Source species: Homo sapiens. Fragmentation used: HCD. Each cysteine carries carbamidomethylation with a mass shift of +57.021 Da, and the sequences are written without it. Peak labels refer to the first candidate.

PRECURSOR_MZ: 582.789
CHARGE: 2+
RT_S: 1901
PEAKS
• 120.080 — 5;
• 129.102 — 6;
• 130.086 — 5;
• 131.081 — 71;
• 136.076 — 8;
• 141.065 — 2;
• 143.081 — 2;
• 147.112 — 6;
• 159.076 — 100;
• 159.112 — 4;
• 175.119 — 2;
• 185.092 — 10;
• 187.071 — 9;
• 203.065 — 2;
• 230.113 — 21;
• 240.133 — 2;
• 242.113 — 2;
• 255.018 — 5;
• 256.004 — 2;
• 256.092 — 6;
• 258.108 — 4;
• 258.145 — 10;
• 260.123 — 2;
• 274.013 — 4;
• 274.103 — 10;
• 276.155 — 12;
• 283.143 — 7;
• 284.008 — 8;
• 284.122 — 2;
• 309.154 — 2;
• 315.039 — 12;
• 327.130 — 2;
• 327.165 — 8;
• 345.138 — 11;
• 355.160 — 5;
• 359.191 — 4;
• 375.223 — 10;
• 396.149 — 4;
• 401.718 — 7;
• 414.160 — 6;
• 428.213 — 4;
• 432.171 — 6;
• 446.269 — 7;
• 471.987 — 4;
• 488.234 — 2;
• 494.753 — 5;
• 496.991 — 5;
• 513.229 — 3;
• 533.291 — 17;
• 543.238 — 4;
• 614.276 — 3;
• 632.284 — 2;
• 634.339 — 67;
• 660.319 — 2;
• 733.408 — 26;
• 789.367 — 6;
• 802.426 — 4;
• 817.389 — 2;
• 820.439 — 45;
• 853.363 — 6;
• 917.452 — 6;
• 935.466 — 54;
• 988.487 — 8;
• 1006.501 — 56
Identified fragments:
mz,ion
147.11,y1
276.16,y2
375.22,y3
533.29,y5
634.34,y6
733.41,y7
820.44,y8
935.47,y9
1006.50,y10
159.08,b2
230.11,b3
345.14,b4
432.17,b5
632.28,b7
129.10,y1-18
130.09,y1-17
258.15,y2-18
802.43,y8-18
401.72,y8-18^2+
917.45,y9-18
988.49,y10-18
494.75,y10-18^2+
141.07,b2-18
327.13,b4-18
414.16,b5-18
513.23,b6-18
614.28,b7-18
131.08,a2
143.08,int AA
187.07,int AD
203.07,int DS
242.11,int TSA-18
256.09,int ADS-18
258.11,int AAD
260.12,int TSA
274.10,int ADS
359.19,int VTSA
Top candidate: SAADSVTSAVQ(+0.98)K
Match confidence: 0.99
PTMs: deamidation on Q11
Molecular formula: C47H81N13O21
Theoretical neutral mass: 1163.5670 Da
Explained intensity: 83%
Bonds covered: 9 of 11
From protein: Syntaxin-binding protein 6 (STXBP6, Q8NFX7)
Protein positions: 157-168
Organism: Homo sapiens
Measured neutral mass: 1163.563 Da